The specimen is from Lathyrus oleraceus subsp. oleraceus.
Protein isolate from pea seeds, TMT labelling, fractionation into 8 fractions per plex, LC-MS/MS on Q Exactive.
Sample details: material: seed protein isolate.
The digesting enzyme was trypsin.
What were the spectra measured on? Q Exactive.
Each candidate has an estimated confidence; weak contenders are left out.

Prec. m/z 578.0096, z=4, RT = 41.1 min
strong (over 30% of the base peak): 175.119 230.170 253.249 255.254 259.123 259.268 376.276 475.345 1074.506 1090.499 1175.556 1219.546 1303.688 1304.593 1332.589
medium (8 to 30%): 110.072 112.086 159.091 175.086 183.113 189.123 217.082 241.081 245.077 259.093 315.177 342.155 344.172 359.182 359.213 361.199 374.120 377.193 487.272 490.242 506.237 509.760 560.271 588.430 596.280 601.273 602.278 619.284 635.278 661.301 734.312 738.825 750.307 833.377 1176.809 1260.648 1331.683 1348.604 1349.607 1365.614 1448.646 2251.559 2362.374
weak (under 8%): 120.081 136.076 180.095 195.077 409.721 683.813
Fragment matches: -
Peptide: unassigned